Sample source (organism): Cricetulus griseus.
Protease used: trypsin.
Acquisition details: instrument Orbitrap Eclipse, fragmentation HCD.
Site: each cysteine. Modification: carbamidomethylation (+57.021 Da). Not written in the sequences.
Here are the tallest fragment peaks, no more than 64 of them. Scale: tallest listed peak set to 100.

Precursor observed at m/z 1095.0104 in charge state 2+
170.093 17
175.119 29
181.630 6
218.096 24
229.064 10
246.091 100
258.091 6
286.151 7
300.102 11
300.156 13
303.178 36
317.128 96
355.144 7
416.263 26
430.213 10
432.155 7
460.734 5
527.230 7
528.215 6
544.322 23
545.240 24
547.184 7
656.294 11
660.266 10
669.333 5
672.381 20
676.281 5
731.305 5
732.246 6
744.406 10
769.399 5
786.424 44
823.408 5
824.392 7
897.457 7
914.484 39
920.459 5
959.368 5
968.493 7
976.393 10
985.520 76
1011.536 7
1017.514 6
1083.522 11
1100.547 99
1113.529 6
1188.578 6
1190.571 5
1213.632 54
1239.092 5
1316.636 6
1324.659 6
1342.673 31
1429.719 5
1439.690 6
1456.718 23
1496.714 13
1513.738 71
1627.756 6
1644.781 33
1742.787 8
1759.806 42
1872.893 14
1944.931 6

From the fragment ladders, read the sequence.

Taking the precursor at m/z 1095.0104 with its charge of 2+, we get a neutral mass of 2188.006 Da.

The y ladder begins at 19.018 (water plus a proton) and is read from the C-terminus:
y1 175.119: +156.101 = R
y2 303.178: +128.059 = Q
y3 416.263: +113.085 = L/I
y4 544.322: +128.059 = Q
y5 672.381: +128.059 = Q
y6 786.424: +114.043 = N
y7 914.484: +128.060 = Q
y8 985.520: +71.036 = A
y9 1100.547: +115.027 = D
y10 1213.632: +113.085 = L/I
y11 1342.673: +129.041 = E
y12 1456.718: +114.045 = N
y13 1513.738: +57.020 = G
y14 1644.781: +131.043 = M
y15 1759.806: +115.025 = D
y16 1872.893: +113.087 = L/I
From the last y ion up to MH+: 316.12 = a gap that could be C(+57.02) + R

Start at 1.007 (a proton) and follow the b series from the N-terminus:
b2 246.091: +245.084 = a gap that could be M + N
b3 317.128: +71.037 = A
b4 430.213: +113.085 = L/I
b5 545.240: +115.027 = D
b6 676.281: +131.041 = M
b 976.393: +300.112 = a gap that could be H + Y, or N + W

These steps get as far as {245.084}ALDMGNELDAQNQQLQR, leaving the gaps open. L = Leu or Ile.

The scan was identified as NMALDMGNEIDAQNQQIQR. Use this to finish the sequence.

Gap 245.084 -> NM (245.083)
Total: 2188.000 Da calculated, 2188.006 Da from the precursor.

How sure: high
Assignments:
m/z 246.091: b2
m/z 1100.547: y9
m/z 317.128: b3
m/z 985.520: y8
m/z 1513.738: y13
m/z 1213.632: y10
m/z 786.424: y6
m/z 1759.806: y15
m/z 914.484: y7
m/z 303.178: y2
m/z 1644.781: y14
m/z 1342.673: y11
m/z 175.119: y1
m/z 416.263: y3
m/z 545.240: b5
m/z 218.096: a2
m/z 1456.718: y12
m/z 544.322: y4
m/z 672.381: y5
m/z 1872.893: y16
m/z 1496.714: y13-NH3
m/z 300.156: internal ALD
m/z 1083.522: y9-NH3
m/z 300.102: b3-NH3
m/z 430.213: b4
m/z 229.064: b2-NH3
m/z 976.393: b9
m/z 1742.787: y15-NH3
m/z 968.493: y8-NH3
m/z 527.230: b5-H2O
m/z 432.155: internal MGNE
m/z 897.457: y7-NH3
m/z 286.151: y2-NH3
m/z 528.215: b5-NH3
m/z 1324.659: y11-H2O
m/z 1439.690: y12-NH3
m/z 1627.756: y14-NH3
m/z 959.368: b9-NH3
m/z 769.399: y6-NH3
m/z 676.281: b6